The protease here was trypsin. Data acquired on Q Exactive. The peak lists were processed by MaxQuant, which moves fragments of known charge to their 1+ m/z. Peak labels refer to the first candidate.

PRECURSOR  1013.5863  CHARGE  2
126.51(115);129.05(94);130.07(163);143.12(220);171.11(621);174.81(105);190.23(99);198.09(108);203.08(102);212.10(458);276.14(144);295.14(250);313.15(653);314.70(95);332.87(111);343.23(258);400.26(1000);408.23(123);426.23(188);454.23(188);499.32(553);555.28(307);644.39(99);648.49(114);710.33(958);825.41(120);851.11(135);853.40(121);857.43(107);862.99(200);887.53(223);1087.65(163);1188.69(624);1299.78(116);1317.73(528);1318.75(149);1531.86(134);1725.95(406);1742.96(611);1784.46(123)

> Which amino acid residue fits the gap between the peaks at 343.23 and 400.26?
It works out to 57.03, which fits glycine (G) (residue mass 57.02).

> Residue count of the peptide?
Length: 19 residues.

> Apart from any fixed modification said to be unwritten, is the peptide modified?
Nope.

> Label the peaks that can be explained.
143.12: a2
171.11: b2
212.10: int(PN)
276.14: int(FQ)
295.14: int(PNT-H2O)
313.15: int(PNT)
343.23: y3
400.26: y4
426.23: int(LPNT)
499.32: y5
555.28: int(PNTLE)
862.99: y16-H2O++
887.53: y8
1087.65: y10
1188.69: y11
1317.73: y12
1531.86: y14
1725.95: y16-NH3
1742.96: y16

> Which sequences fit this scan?
* AVLPNTLETSLFQIVGPVK, 0.99

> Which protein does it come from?
Flavoprotein domain-containing protein (Tb06.5F5.610, Q583P0), residues 177 to 195.

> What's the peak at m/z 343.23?
m/z 343.23 is due to y3, that is, the last 3 residues (PVK), charge 1+.

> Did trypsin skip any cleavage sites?
There are none.